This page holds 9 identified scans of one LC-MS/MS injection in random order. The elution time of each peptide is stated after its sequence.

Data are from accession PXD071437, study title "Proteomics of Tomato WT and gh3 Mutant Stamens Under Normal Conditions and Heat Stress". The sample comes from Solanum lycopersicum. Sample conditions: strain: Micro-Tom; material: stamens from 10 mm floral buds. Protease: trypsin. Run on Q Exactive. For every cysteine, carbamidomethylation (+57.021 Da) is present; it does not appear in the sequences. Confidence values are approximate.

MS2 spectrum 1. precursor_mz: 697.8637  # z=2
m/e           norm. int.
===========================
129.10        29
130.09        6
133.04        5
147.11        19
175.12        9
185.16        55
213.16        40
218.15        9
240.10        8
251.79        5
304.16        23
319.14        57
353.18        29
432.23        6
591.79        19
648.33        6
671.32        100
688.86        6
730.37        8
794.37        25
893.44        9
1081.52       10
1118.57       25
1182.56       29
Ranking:
#1 VLTSTVGM[Oxidation]KDEAK (high)
Fragment matches:
ion	m/z
a2	185.16
b2	213.16
y1-H2O	129.10
y11	1182.56
y7	794.37
y11-CH4SO	1118.57
y1	147.11
y11(2+)	591.79
y10	1081.52
y8	893.44
y2	218.15
y7-CH4SO	730.37
VGM[Oxidation]K internal	432.23
parent-H2O(2+)	688.86
y12(2+)	648.33
y1-NH3	130.09
RT (min): 26.9

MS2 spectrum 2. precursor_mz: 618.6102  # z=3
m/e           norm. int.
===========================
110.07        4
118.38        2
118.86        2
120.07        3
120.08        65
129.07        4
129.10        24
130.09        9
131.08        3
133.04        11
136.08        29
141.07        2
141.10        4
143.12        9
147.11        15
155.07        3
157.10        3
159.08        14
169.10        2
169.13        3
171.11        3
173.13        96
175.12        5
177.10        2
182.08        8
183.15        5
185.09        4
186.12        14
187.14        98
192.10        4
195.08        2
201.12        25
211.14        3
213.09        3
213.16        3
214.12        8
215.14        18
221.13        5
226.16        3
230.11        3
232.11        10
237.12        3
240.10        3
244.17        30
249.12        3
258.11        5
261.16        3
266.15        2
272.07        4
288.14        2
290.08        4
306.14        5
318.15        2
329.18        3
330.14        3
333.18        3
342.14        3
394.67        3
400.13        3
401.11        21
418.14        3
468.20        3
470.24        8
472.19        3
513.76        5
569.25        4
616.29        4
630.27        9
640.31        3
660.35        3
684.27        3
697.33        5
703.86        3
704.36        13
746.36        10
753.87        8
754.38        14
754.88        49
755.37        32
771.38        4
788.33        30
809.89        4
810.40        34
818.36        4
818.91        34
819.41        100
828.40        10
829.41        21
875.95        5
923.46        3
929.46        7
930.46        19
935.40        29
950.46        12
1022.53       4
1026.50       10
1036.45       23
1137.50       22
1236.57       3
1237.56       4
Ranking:
#1 SLQECVTTFGTCHADK (high)
Fragment matches:
ion	m/z
a2	173.13
imm(F)	120.08
y7	788.33
y8	935.40
b2	201.12
y1-H2O	129.10
y9	1036.45
y10	1137.50
y1	147.11
imm(C(cam))	133.04
y1-NH3	130.09
y5	630.27
y4	470.24
TFG internal	306.14
b7	818.36
y10(2+)	569.25
imm(H)	110.07
QEC internal	418.14
y3	333.18
y7(2+)	394.67
b3	329.18
y11	1236.57
QEC-H2O internal	400.13
y8(2+)	468.20
RT (min): 51.0

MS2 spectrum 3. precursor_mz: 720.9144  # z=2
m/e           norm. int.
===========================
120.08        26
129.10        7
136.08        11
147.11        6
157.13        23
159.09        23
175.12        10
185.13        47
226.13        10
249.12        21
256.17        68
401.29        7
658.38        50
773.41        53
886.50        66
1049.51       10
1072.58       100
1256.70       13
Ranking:
#1 IAAIWLDGAELLR (high)
Fragment matches:
ion	m/z
y9	1072.58
b3	256.17
y8	886.50
y7	773.41
y6	658.38
b2	185.13
imm(W)	159.09
a2	157.13
y11	1256.70
y1	175.12
y3	401.29
RT (min): 100.5

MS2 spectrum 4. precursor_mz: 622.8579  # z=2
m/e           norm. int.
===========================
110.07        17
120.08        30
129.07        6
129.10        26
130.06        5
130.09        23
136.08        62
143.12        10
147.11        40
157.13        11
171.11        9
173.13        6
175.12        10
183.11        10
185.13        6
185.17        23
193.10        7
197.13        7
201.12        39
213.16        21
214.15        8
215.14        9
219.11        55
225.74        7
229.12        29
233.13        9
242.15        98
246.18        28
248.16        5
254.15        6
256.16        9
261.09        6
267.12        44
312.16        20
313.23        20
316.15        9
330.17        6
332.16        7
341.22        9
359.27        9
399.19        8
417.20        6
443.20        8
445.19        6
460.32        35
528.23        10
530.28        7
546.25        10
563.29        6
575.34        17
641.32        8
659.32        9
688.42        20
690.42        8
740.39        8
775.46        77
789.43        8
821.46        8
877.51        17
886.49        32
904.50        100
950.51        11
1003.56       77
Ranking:
#1 AGIVESLDTLVK (high)
Fragment matches:
ion	m/z
y8	904.50
b3	242.15
y9	1003.56
y7	775.46
y1	147.11
SL internal	201.12
y4	460.32
y8-H2O	886.49
VE internal	229.12
y2	246.18
y1-H2O	129.10
y1-NH3	130.09
IV-CO internal	185.17
IV internal	213.16
ESL-H2O internal	312.16
y6	688.42
a4	313.23
y5	575.34
SL-H2O internal	183.11
GI-CO internal	143.12
VES internal	316.15
TL internal	215.14
y3	359.27
b4	341.22
GI internal	171.11
a3	214.15
TL-H2O internal	197.13
b2	129.07
ESL internal	330.17
SLDT internal	417.20
ESLD internal	445.19
SL-CO internal	173.13
RT (min): 81.8

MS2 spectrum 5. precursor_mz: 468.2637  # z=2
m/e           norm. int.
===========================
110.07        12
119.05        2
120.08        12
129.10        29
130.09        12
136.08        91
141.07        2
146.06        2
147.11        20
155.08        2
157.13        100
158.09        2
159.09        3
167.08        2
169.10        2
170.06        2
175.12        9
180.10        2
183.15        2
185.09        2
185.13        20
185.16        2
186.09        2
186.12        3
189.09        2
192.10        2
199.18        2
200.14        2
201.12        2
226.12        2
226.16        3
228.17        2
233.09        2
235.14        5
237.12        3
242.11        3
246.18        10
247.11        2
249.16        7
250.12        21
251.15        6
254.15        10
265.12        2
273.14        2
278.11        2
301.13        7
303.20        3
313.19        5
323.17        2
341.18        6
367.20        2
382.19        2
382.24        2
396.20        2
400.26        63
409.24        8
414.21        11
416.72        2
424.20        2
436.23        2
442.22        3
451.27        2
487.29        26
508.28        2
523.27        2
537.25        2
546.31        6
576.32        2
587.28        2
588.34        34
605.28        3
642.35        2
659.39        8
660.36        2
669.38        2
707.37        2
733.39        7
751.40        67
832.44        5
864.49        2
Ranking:
#1 ALYTSPGVK (high)
Fragment matches:
ion	m/z
a2	157.13
imm(Y)	136.08
y7	751.40
y4	400.26
y6	588.34
y1-H2O	129.10
y5	487.29
y1	147.11
b2	185.13
y1-NH3	130.09
y2	246.18
PGV internal	254.15
y7-H2O	733.39
SPGV internal	341.18
y5-H2O(2+)	235.14
YT-CO internal	237.12
y3	303.20
SPG internal	242.11
PG internal	155.08
YT internal	265.12
y4-H2O	382.24
y2-H2O	228.17
SP-H2O internal	167.08
TS internal	189.09
y7-H2O(2+)	367.20
YT-H2O internal	247.11
SP internal	185.09
RT (min): 38.4

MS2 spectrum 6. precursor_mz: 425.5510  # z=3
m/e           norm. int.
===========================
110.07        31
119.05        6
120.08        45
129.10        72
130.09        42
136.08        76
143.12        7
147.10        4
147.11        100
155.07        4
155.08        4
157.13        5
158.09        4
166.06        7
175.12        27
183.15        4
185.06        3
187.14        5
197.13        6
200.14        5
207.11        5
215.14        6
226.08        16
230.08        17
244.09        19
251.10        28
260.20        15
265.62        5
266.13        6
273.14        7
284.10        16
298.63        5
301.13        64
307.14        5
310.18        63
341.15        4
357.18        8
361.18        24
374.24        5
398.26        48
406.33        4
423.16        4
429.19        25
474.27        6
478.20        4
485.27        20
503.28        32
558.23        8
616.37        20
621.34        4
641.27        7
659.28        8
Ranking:
#1 YHQETLENLK (high)
Fragment matches:
ion	m/z
y1	147.11
imm(Y)	136.08
y1-H2O	129.10
b2	301.13
y1-NH3	130.09
y4	503.28
imm(H)	110.07
b3	429.19
y5	616.37
y4-H2O	485.27
EN internal	244.09
EN-H2O internal	226.08
y2	260.20
b4	558.23
LEN internal	357.18
b5	659.28
b5-H2O	641.27
a2	273.14
HQ internal	266.13
TL-H2O internal	197.13
TL internal	215.14
y3	374.24
TL-CO internal	187.14
RT (min): 38.4

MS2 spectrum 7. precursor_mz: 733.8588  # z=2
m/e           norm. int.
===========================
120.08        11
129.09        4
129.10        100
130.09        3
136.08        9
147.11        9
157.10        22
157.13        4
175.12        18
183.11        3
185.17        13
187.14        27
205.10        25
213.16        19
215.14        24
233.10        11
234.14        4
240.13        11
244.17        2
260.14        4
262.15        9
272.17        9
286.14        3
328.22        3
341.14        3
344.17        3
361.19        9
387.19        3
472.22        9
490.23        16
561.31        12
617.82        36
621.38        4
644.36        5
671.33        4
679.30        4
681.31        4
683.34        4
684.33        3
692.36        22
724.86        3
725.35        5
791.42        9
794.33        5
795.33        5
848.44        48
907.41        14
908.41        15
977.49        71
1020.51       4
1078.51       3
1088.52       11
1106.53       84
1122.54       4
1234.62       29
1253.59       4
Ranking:
#1 TMKEEGVMSLWR (high)
Fragment matches:
ion	m/z
GV-CO internal	129.10
b10	1106.53
y8	977.49
y7	848.44
y10(2+)	617.82
y10	1234.62
a2	205.10
y5	692.36
GV internal	157.10
y1	175.12
b4	490.23
y4	561.31
b2	233.10
b10-H2O	1088.52
b4-H2O	472.22
y6	791.42
b3	361.19
parent-NH3(2+)	725.35
y11(2+)	683.34
MK internal	260.14
parent-H2O(2+)	724.86
y2-NH3	344.17
EGV internal	286.14
RT (min): 69.4

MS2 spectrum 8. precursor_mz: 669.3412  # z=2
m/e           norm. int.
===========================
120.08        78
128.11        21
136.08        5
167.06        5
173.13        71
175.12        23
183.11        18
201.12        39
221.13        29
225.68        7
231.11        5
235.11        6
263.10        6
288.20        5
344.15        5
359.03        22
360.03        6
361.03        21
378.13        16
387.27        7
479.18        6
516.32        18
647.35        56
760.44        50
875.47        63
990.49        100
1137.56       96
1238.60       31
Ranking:
#1 VTFDDIMEVLR (high)
Fragment matches:
ion	m/z
y8	990.49
y9	1137.56
imm(F)	120.08
a2	173.13
y7	875.47
y5	647.35
y6	760.44
b2	201.12
y10	1238.60
y1	175.12
b2-H2O	183.11
y4	516.32
FDD internal	378.13
y3	387.27
TFDD internal	479.18
FD-CO internal	235.11
FD internal	263.10
y2	288.20
DDI internal	344.15
RT (min): 101.3

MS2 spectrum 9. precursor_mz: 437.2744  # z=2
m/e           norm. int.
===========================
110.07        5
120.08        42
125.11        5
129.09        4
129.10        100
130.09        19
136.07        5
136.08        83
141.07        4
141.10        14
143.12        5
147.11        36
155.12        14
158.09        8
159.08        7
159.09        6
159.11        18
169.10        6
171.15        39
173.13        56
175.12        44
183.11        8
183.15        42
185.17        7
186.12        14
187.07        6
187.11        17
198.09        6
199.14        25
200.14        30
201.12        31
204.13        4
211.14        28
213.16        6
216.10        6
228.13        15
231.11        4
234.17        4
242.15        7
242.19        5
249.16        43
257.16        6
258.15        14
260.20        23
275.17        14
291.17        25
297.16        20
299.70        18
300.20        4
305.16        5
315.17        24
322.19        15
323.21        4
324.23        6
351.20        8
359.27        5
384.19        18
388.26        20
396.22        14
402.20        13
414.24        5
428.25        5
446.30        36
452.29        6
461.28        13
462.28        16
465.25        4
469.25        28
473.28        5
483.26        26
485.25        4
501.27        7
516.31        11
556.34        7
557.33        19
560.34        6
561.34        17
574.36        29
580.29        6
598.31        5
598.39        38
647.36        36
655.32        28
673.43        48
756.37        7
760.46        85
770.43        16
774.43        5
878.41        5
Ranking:
#1 LSVQSVIK (high)
Fragment matches:
ion	m/z
y1-H2O	129.10
y7	760.46
a2	173.13
y6	673.43
y1	147.11
y4	446.30
b2	201.12
y5	574.36
SVQ internal	315.17
y2	260.20
SVQ-H2O internal	297.16
y5-NH3	557.33
y1-NH3	130.09
SVQS internal	402.20
b2-H2O	183.11
y5-H2O	556.34
y2-H2O	242.19
y3	359.27
b4	428.25
VQSV internal	414.24
b3	300.20
RT (min): 54.3